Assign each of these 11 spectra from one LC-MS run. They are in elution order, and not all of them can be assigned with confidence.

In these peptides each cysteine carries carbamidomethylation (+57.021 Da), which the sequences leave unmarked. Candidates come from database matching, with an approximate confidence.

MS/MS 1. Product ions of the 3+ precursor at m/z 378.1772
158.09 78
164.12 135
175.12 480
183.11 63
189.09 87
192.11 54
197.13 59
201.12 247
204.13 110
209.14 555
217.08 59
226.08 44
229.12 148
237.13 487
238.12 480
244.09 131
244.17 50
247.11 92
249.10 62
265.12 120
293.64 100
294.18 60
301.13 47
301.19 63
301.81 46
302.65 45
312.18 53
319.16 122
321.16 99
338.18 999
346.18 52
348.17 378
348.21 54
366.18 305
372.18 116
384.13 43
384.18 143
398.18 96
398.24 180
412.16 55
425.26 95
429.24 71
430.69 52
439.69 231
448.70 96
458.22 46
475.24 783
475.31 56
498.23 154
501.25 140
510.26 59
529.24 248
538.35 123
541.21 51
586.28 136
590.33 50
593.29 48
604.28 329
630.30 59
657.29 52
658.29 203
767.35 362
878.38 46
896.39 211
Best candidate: HVEYEHYR
Certainty: 99%
Molecular formula: C51H69N15O15 | Calculated mass: 1131.5098 Da | Precursor neutral mass: 1131.510 Da
Assigned peaks: [(158.09, "y(1)-17"), (175.12, "y(1)"), (201.12, "internal VE-28"), (209.14, "a(2)"), (229.12, "internal VE"), (237.13, "b(2)"), (238.12, "y(3)(2+)"), (293.64, "y(4)-18(2+)"), (301.13, "internal HY"), (302.65, "y(4)(2+)"), (321.16, "y(2)-17"), (338.18, "y(2)"), (348.17, "b(3)-18"), (366.18, "b(3)"), (372.18, "prec-18(3+)"), (384.18, "y(5)(2+)"), (398.18, "b(6)(2+)"), (439.69, "y(6)-18(2+)"), (448.70, "y(6)(2+)"), (458.22, "y(3)-17"), (475.24, "y(3)"), (498.23, "y(7)(2+)"), (501.25, "a(4)"), (529.24, "b(4)"), (586.28, "y(4)-18"), (604.28, "y(4)"), (658.29, "b(5)"), (767.35, "y(5)"), (878.38, "y(6)-18"), (896.39, "y(6)")]

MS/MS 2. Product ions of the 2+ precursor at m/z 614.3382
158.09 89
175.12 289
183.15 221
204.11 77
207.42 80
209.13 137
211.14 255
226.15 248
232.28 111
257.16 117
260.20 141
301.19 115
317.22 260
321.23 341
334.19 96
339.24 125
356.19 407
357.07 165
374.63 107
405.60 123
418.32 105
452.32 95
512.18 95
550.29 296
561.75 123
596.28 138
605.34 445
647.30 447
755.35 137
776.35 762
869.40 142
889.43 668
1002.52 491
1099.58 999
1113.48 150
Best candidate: KPLIEGGTQER
Certainty: 99%
Molecular formula: C52H90N16O18 | Calculated mass: 1226.6619 Da | Precursor neutral mass: 1226.662 Da
Assigned peaks: [(158.09, "y(1)-17"), (175.12, "y(1)"), (183.15, "internal PL-28"), (209.13, "b(2)-17"), (211.14, "internal PL"), (226.15, "b(2)"), (321.23, "b(3)-18"), (339.24, "b(3)"), (452.32, "b(4)"), (550.29, "y(10)(2+)"), (605.34, "prec-18(2+)"), (647.30, "y(6)"), (776.35, "y(7)"), (889.43, "y(8)"), (1002.52, "y(9)"), (1099.58, "y(10)")]

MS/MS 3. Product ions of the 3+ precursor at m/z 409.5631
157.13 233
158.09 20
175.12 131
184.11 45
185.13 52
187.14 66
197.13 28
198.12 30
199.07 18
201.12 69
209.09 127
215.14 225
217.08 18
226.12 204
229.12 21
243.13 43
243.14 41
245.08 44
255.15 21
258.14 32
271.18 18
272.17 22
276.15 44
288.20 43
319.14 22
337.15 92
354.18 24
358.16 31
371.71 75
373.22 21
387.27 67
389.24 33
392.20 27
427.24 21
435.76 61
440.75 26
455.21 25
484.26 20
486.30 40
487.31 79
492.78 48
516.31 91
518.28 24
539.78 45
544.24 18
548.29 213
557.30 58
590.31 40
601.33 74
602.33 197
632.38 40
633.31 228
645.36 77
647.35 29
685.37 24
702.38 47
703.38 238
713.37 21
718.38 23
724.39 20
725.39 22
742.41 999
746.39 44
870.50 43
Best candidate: LENKPEEVIR
Certainty: 99%
Molecular formula: C53H91N15O18 | Calculated mass: 1225.6667 Da | Precursor neutral mass: 1225.667 Da
Assigned peaks: [(158.09, "y(1)-17"), (175.12, "y(1)"), (201.12, "internal EV-28"), (215.14, "a(2)"), (229.12, "internal EV"), (243.14, "b(4)(2+)"), (271.18, "y(2)-17"), (288.20, "y(2)"), (358.16, "internal EEV"), (371.71, "y(6)(2+)"), (387.27, "y(3)"), (427.24, "y(7)-17(2+)"), (435.76, "y(7)(2+)"), (455.21, "internal PEEV"), (484.26, "y(8)-17(2+)"), (492.78, "y(8)(2+)"), (516.31, "y(4)"), (548.29, "y(9)-18(2+)"), (557.30, "y(9)(2+)"), (645.36, "y(5)"), (724.39, "y(6)-18"), (725.39, "y(6)-17"), (742.41, "y(6)"), (870.50, "y(7)")]

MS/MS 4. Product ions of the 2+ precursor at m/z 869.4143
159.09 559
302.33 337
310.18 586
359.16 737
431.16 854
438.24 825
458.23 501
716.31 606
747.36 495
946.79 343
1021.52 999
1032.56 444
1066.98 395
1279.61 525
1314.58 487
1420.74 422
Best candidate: DKDVEEPKEEDIYK picked at isotope +1
Certainty: 85%
Molecular formula: C75H117N17O30 | Calculated mass: 1735.8152 Da | Precursor neutral mass: 1736.814 Da (M+1 peak)
Assigned peaks: [(310.18, "y(2)"), (359.16, "b(3)"), (458.23, "b(4)"), (716.31, "b(6)"), (747.36, "y(12)(2+)"), (1021.52, "y(8)"), (1279.61, "y(10)"), (1314.58, "b(11)")]

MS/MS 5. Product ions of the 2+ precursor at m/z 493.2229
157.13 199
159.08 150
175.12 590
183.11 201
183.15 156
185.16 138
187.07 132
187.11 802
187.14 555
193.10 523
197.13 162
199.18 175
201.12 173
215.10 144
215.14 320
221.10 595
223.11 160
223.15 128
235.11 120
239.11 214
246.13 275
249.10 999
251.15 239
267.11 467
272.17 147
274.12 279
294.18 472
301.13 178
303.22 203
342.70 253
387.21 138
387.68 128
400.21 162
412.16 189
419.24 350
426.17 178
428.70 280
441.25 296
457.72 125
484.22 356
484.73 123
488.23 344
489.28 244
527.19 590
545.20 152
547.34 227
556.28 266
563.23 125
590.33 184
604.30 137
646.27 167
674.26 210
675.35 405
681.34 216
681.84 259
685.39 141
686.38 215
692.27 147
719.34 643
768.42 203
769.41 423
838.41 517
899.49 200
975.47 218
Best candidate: EHYDFFK
Certainty: 99%
Molecular formula: C48H60N10O13 | Calculated mass: 984.4341 Da | Precursor neutral mass: 984.431 Da
Assigned peaks: [(239.11, "a(2)"), (249.10, "b(2)-18"), (267.11, "b(2)"), (294.18, "y(2)"), (412.16, "b(3)-18"), (426.17, "internal YDF"), (428.70, "y(6)(2+)"), (441.25, "y(3)"), (484.22, "prec-18(2+)"), (527.19, "b(4)-18"), (545.20, "b(4)"), (556.28, "y(4)"), (563.23, "internal HYDF"), (674.26, "b(5)-18"), (692.27, "b(5)"), (719.34, "y(5)")]

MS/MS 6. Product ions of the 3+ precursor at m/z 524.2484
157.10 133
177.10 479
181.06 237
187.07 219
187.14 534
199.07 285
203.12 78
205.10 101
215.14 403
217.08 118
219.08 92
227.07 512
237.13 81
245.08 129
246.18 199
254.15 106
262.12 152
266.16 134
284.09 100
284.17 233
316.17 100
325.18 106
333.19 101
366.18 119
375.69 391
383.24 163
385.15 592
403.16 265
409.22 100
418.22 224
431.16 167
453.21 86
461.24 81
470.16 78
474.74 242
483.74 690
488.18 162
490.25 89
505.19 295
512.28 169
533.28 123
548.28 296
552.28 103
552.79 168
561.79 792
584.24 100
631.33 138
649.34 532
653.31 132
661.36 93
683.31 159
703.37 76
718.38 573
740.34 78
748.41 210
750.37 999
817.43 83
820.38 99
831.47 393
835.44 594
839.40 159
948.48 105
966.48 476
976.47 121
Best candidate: EN(deam)GFGVMSVHEVHK
Certainty: 95%
Molecular formula: C68H103N19O22S | Calculated mass: 1569.7246 Da | Precursor neutral mass: 1569.723 Da
Assigned peaks: [(157.10, "internal GV"), (177.10, "internal GF-28"), (205.10, "internal GF"), (217.08, "a(2)"), (219.08, "internal MS"), (227.07, "b(2)-18"), (237.13, "internal VH"), (245.08, "b(2)"), (262.12, "internal GFG"), (266.16, "y(2)-18"), (284.09, "b(3)-18"), (284.17, "y(2)"), (316.17, "y(5)-18(2+)"), (366.18, "internal VHE"), (383.24, "y(3)"), (409.22, "y(7)-18(2+)"), (418.22, "y(7)(2+)"), (431.16, "b(4)-18"), (453.21, "internal SVHE"), (474.74, "y(8)-18(2+)"), (483.74, "y(8)(2+)"), (488.18, "b(5)-18"), (512.28, "y(4)"), (533.28, "y(9)(2+)"), (552.79, "y(10)-18(2+)"), (561.79, "y(10)(2+)"), (631.33, "y(5)-18"), (649.34, "y(5)"), (748.41, "y(6)"), (817.43, "y(7)-18"), (835.44, "y(7)"), (966.48, "y(8)")]

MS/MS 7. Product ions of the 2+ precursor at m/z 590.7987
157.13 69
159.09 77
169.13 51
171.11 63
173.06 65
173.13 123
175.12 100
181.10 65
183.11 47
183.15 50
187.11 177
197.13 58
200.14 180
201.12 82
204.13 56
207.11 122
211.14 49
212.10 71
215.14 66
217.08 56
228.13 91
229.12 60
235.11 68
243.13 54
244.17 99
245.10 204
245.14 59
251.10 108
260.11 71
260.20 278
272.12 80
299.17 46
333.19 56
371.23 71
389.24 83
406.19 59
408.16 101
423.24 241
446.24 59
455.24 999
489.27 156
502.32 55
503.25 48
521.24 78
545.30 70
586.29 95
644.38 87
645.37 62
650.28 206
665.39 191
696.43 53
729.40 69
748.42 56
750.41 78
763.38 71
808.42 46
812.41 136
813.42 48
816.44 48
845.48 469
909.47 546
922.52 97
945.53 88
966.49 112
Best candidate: GDVPM(ox)YIELK
Certainty: 99%
Molecular formula: C53H85N11O17S | Calculated mass: 1179.5846 Da | Precursor neutral mass: 1179.583 Da
Assigned peaks: [(173.06, "b(2)"), (260.20, "y(2)"), (272.12, "b(3)"), (333.19, "y(5)(2+)"), (371.23, "y(3)-18"), (389.24, "y(3)"), (406.19, "internal YIE"), (408.16, "internal PM(ox)Y"), (423.24, "y(7)-64(2+)"), (446.24, "y(7)-18(2+)"), (455.24, "y(7)(2+)"), (502.32, "y(4)"), (521.24, "internal PM(ox)YI"), (650.28, "internal PM(ox)YIE"), (665.39, "y(5)"), (748.42, "y(6)-64"), (845.48, "y(7)-64"), (909.47, "y(7)")]

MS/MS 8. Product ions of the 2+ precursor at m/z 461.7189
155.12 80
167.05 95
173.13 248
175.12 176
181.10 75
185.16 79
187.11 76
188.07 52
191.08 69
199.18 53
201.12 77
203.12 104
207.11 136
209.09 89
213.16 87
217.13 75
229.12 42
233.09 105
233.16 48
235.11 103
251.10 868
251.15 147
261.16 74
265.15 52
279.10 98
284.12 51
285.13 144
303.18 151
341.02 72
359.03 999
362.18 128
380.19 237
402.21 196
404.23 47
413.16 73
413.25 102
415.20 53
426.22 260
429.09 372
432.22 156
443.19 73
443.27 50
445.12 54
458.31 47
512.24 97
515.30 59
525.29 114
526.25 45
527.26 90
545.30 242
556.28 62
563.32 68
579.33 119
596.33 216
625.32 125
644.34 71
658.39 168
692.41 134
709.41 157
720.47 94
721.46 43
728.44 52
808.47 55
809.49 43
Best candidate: DYEIHFV
Certainty: 50%
Precursor neutral mass: 921.423 Da
Assigned peaks: [(251.10, "a(2)"), (265.15, "y(2)"), (279.10, "b(2)"), (402.21, "y(3)"), (515.30, "y(4)"), (644.34, "y(5)")]

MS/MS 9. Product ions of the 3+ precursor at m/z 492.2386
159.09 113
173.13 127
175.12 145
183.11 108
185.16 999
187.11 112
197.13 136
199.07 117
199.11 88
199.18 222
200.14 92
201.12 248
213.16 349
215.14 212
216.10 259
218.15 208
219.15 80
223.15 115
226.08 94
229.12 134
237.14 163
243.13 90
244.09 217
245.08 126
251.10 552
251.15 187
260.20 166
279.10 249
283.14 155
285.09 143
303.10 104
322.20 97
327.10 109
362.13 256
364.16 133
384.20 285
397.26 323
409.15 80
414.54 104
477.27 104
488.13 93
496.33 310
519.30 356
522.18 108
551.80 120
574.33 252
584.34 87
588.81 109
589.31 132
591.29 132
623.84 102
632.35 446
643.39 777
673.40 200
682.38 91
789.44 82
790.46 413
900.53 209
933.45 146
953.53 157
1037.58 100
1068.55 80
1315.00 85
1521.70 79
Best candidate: NEYDYFFVHIK
Certainty: 99%
Molecular formula: C72H95N15O19 | Calculated mass: 1473.6929 Da | Precursor neutral mass: 1473.694 Da
Assigned peaks: [(216.10, "a(2)"), (226.08, "b(2)-18"), (244.09, "b(2)"), (260.20, "y(2)"), (322.20, "y(5)(2+)"), (384.20, "internal FVH"), (397.26, "y(3)"), (477.27, "y(7)(2+)"), (496.33, "y(4)"), (522.18, "b(4)"), (643.39, "y(5)"), (790.46, "y(6)"), (953.53, "y(7)"), (1068.55, "y(8)")]

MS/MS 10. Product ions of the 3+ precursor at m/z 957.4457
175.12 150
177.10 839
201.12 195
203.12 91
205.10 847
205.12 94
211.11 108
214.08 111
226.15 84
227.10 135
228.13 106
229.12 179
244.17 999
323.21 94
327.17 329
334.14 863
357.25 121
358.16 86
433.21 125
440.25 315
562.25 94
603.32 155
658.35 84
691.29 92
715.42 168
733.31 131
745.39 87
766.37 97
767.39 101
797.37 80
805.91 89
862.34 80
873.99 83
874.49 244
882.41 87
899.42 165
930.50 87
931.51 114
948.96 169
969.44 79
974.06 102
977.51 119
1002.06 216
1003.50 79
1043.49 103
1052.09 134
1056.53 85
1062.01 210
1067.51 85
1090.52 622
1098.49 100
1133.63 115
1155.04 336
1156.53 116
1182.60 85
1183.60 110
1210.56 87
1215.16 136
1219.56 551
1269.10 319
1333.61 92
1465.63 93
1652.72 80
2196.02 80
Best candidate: GFEVEEGPEVEREEYNFDMLNIPK
Certainty: 99%
Molecular formula: C127H188N30O44S | Calculated mass: 2869.3116 Da | Precursor neutral mass: 2869.315 Da
Assigned peaks: [(177.10, "a(2)"), (201.12, "internal EV-28"), (205.10, "b(2)"), (211.11, "internal EV-18"), (226.15, "y(2)-18"), (227.10, "internal PE"), (228.13, "internal LN"), (229.12, "internal EV"), (244.17, "y(2)"), (334.14, "b(3)"), (357.25, "y(3)"), (358.16, "internal EVE"), (433.21, "b(4)"), (562.25, "b(5)"), (691.29, "b(6)"), (715.42, "y(6)"), (899.42, "y(14)(2+)"), (948.96, "y(15)(2+)"), (977.51, "y(8)"), (1062.01, "y(17)(2+)"), (1090.52, "y(18)(2+)"), (1155.04, "y(19)(2+)"), (1210.56, "y(20)-18(2+)"), (1219.56, "y(20)(2+)"), (1269.10, "y(21)(2+)"), (1333.61, "y(22)(2+)")]

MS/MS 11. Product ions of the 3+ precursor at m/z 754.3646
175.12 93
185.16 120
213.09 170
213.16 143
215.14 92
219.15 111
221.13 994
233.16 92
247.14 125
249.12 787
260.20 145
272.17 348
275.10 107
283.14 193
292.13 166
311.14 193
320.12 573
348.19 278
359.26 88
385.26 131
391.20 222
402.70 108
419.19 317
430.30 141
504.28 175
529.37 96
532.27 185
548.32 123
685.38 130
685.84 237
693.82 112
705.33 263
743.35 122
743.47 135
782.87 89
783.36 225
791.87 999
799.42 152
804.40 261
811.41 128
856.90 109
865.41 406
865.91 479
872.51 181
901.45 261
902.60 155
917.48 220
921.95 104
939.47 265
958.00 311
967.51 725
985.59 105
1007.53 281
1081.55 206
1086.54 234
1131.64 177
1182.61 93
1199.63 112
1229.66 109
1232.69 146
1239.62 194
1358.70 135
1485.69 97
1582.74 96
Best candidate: N(deam)GFVLFPDMGTNPANHYLPR
Certainty: 95%
Molecular formula: C103H149N27O29S | Calculated mass: 2260.0735 Da | Precursor neutral mass: 2260.072 Da
Assigned peaks: [(175.12, "y(1)"), (185.16, "internal VL-28"), (213.09, "internal PD"), (213.16, "internal VL"), (219.15, "internal FV-28"), (247.14, "internal FV"), (272.17, "y(2)"), (283.14, "internal NPA"), (292.13, "a(3)"), (320.12, "b(3)"), (385.26, "y(3)"), (391.20, "a(4)"), (419.19, "b(4)"), (504.28, "a(5)"), (532.27, "b(5)"), (548.32, "y(4)"), (685.38, "y(5)"), (685.84, "y(12)(2+)"), (743.35, "y(13)(2+)"), (782.87, "y(14)-18(2+)"), (783.36, "y(14)-17(2+)"), (791.87, "y(14)(2+)"), (799.42, "y(6)"), (856.90, "y(15)-17(2+)"), (865.41, "y(15)(2+)"), (865.91, "y(15)(2+) isotope"), (921.95, "y(16)(2+)"), (967.51, "y(8)"), (1081.55, "y(9)"), (1182.61, "y(10)"), (1239.62, "y(11)"), (1485.69, "y(13)"), (1582.74, "y(14)")]

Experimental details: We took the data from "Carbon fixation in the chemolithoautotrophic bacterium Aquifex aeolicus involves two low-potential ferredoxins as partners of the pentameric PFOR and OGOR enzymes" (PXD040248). The material is from Aquifex aeolicus. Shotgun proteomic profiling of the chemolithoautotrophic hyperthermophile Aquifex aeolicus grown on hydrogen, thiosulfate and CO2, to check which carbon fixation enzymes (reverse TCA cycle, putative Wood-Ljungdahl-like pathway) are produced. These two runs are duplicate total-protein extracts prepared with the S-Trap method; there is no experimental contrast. Conditions of this sample: strain: VF5; material: cells; medium: SME mineral medium with thiosulfate under H2/CO2; time: late exponential phase; extract: total protein extract (5% SDS), S-Trap digestion. Digestion enzyme: trypsin. Run on Q Exactive, fragmented with HCD.